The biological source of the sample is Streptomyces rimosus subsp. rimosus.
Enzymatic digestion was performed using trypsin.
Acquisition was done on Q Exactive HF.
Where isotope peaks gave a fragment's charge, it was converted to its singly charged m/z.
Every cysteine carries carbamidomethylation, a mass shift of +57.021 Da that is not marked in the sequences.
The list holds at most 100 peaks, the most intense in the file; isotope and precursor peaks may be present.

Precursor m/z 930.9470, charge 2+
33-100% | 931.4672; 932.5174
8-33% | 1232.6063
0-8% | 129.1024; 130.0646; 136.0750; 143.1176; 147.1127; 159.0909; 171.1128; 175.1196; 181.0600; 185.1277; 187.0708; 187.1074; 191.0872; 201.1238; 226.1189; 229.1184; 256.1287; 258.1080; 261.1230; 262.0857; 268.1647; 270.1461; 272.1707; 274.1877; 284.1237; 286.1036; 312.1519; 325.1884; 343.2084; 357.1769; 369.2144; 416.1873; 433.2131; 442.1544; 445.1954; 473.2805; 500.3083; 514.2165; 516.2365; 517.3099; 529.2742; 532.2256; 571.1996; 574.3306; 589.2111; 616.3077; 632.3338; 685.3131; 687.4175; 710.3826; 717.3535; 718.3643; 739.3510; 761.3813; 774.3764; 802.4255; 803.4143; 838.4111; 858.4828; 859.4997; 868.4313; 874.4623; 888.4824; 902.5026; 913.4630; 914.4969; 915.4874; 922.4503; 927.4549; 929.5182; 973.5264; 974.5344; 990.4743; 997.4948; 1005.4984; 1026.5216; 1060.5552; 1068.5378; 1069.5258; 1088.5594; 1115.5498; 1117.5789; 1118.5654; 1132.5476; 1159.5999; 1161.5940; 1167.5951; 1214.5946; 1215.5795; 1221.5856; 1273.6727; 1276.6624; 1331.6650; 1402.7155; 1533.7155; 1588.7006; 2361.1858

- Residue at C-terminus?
  Arginine, written R.

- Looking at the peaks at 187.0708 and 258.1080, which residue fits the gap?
  Taking the difference yields 71.0372, in agreement with alanine (A), residue mass 71.0371.

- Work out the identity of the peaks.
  [(175.1196, "y1"), (274.1877, "y2"), (517.3099, "y4"), (632.3338, "y5"), (761.3813, "y6"), (874.4623, "y7"), (973.5264, "y8"), (1088.5594, "y9"), (1159.5999, "y10"), (187.0708, "b2"), (258.1080, "b3"), (589.2111, "b6"), (442.1544, "b5-H2O"), (571.1996, "b6-H2O"), (445.1954, "SDEL internal")]

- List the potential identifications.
  1) ADASDELADVLEDKDVR (confidence 99%)

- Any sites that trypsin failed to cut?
  The number of missed sites is 1: after K14.

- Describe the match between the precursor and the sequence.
  Taking 930.9447 as the calculated m/z, the error equals +2.5 ppm.